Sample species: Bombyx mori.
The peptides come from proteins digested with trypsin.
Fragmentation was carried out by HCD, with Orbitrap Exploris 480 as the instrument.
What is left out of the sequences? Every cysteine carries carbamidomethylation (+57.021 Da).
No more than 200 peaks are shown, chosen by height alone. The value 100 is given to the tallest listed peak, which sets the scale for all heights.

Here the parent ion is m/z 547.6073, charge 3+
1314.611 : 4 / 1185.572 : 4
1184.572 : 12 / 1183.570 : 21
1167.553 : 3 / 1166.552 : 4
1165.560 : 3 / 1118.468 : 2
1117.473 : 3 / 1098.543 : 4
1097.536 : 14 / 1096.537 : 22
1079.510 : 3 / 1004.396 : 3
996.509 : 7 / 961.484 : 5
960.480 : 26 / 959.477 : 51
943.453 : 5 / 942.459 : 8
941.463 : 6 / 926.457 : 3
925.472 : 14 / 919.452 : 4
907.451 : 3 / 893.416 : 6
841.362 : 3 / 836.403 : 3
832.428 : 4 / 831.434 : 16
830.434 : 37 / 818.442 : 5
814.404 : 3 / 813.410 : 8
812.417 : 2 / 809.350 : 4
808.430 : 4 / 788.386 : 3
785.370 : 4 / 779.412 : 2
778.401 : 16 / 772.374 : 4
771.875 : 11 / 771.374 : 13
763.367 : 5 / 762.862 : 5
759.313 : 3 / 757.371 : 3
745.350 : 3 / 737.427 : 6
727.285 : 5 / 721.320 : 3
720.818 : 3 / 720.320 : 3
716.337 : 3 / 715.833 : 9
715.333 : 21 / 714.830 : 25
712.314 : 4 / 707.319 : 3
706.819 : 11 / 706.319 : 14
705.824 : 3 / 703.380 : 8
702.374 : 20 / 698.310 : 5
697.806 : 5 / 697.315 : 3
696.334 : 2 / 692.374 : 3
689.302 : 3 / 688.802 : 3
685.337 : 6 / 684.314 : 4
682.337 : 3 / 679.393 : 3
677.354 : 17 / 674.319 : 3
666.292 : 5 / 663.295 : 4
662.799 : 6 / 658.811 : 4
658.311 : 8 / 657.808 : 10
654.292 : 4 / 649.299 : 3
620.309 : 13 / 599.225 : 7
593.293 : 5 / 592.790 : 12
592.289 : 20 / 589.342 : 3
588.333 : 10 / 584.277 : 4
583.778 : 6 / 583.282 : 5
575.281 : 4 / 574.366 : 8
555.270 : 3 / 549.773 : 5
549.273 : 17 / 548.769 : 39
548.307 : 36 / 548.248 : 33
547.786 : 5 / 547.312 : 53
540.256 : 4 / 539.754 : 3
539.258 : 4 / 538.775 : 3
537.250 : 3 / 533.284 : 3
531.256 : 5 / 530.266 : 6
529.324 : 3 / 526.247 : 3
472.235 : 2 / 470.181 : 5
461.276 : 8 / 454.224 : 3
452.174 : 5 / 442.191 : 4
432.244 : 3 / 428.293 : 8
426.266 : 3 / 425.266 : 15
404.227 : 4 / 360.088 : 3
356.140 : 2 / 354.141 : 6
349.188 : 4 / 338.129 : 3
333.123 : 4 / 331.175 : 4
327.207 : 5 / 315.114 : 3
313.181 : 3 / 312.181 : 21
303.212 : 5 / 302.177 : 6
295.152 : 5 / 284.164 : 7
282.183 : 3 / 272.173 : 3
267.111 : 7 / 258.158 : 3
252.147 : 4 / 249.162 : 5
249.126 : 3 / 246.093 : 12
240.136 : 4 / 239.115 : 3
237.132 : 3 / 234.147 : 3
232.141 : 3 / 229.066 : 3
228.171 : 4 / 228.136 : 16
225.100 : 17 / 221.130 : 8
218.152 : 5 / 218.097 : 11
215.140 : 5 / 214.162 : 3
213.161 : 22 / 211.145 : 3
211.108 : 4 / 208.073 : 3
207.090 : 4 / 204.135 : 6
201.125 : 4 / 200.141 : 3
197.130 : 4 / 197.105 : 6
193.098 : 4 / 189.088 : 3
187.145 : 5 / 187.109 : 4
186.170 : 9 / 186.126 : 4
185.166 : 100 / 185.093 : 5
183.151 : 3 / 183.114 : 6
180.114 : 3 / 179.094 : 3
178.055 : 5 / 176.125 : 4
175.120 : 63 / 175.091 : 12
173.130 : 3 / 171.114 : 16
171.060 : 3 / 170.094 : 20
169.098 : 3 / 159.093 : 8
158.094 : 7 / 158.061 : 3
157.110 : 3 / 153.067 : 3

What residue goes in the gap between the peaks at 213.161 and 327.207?
Taking the difference yields 114.046, in agreement with asparagine (N), residue mass 114.043.

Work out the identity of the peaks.
y1 +R (175.12) | y2 +H (312.18) | y3 +L (425.27) | y4 +Y (588.33) | y5 +N (702.37) | y6 +Q (830.43) | y7 +E (959.48) | y8 +H (1096.54) | y9 +S (1183.57) | y9++ (592.29) | y10 +M (1314.61) | y10++ (657.81) | y11++ +N (714.83) | y12++ +L (771.37) | b2 +VL (213.16) | b3 +N (327.21) | b6 +MSH (682.34) | y1-H2O (157.11) | y1-NH3 (158.09) | y2-NH3 (295.15) | y6-NH3 (813.41) | y7-H2O (941.46) | y7-NH3 (942.46) | y8-NH3 (1079.51) | y8-NH3++ (540.26) | y9-H2O (1165.56) | y9-NH3 (1166.55) | y9-H2O++ (583.28) | y9-NH3++ (583.78) | y10-NH3++ (649.30) | y11-H2O++ (705.82) | y11-NH3++ (706.32) | y12-NH3++ (762.86) | a2 (185.17) | internal SH-CO (197.11) | internal LN-CO (200.14) | internal SH-H2O (207.09) | internal NM-CO (218.10) | internal SH (225.10) | internal LN (228.14) | internal HE-CO (239.12) | internal NM (246.09) | internal HE (267.11) | internal NMS-H2O (315.11) | internal NMS (333.12) | internal MSH-H2O (338.13) | internal SHE (354.14) | internal MSH (356.14) | y1 13C (176.13) | a2 13C (186.17) | b2 13C (214.16) | y2 13C (313.18) | y3 13C (426.27) | y9-NH3++ 13C (584.28) | y4 13C (589.34) | y9++ 13C (592.79) | y9++ 13C2 (593.29) | y10++ 13C (658.31) | y10++ 13C2 (658.81) | y5 13C (703.38) | y11-NH3++ 13C (706.82) | y11-NH3++ 13C2 (707.32) | y11++ 13C (715.33) | y11++ 13C2 (715.83) | y11++ 13C3 (716.34) | y12-NH3++ 13C (763.37) | y12++ 13C (771.88) | y12++ 13C2 (772.37) | y6 13C (831.43) | y7 13C (960.48) | y7 13C2 (961.48) | y8 13C (1097.54) | y8 13C2 (1098.54) | y9-NH3 13C (1167.55) | y9 13C (1184.57) | y9 13C2 (1185.57)

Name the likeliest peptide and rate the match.
VLNMSHEQNYLHR
Reliability: 0.99
Also possible: none
Likely interfering peptide: VAFTGSTEVGK (2+), giving b2 (171.11) | y2 (204.14) | y7 (677.35) | y8 (778.40) | y9 (925.47) | y10 (996.51)